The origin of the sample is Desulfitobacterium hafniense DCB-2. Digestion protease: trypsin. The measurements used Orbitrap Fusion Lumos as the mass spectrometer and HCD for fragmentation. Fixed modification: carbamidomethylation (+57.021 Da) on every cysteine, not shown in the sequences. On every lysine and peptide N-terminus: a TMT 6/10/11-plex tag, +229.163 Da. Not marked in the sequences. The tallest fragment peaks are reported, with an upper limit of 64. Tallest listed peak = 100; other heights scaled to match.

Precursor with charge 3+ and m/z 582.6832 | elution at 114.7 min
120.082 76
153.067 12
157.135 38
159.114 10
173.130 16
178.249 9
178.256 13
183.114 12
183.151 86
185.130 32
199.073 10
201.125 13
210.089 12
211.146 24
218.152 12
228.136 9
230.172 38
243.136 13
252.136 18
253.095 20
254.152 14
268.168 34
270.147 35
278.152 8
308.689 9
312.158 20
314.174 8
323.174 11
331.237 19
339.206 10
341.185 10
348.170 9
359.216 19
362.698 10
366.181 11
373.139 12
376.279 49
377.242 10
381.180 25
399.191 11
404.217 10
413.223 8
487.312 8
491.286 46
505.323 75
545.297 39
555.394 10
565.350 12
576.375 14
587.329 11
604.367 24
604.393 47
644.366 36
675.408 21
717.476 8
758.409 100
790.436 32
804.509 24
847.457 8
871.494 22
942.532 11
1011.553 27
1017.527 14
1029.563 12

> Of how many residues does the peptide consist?
Peptide length = 11 residues.

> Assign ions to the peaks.
y1: 376.279
y2: 505.323
y3: 604.393
y4: 717.476
y5: 804.509
b1: 359.216
b2: 545.297
b3: 644.366
b4: 758.409
b5: 871.494
b6: 942.532
b7: 1029.563
y2-H2O: 487.312
b7-H2O: 1011.553
cleaved tag: 230.172

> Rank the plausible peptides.
EWVNLASIVEK 99%